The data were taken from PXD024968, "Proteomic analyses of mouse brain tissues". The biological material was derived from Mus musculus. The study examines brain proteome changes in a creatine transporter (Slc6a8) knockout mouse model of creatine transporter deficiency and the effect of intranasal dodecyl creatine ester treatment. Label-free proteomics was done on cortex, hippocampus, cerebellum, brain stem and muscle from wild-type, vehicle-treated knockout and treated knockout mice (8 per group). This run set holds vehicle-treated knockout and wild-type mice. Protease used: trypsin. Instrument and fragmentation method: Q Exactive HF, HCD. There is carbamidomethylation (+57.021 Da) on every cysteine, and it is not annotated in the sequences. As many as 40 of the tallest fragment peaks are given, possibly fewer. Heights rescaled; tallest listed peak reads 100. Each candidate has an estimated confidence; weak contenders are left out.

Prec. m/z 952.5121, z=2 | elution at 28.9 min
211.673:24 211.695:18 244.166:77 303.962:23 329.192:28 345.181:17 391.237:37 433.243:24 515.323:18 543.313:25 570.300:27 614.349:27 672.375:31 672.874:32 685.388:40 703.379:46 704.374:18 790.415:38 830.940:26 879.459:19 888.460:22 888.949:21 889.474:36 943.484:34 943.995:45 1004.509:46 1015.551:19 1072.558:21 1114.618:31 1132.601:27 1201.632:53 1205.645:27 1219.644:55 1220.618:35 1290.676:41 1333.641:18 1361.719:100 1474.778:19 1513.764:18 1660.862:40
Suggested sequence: KATEIAASKDVSPSQFPK, probability 99%
PTMs: none
Formula: C84H138N22O28
Calculated monoisotopic mass: 1903.0051 Da
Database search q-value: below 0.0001
From protein: Nascent polypeptide-associated complex subunit alpha, muscle-specific form (Naca, P70670)
Taxon: Mus musculus
Explained peaks: 244.166 y2+ | 391.237 y3+ | 515.323 a5+ | 543.313 b5+ | 614.349 b6+ | 685.388 b7+ | 703.379 y6+ | 790.415 y7+ | 830.940 b16++ | 879.459 b17++ | 888.460 y17++ | 889.474 y8+ | 943.995 parent-NH3++ | 1004.509 y9+ | 1015.551 b10+ | 1114.618 b11+ | 1132.601 y10+ | 1201.632 b12+ | 1219.644 y11+ | 1290.676 y12+ | 1361.719 y13+ | 1474.778 y14+ | 1513.764 b15+ | 1660.862 b16+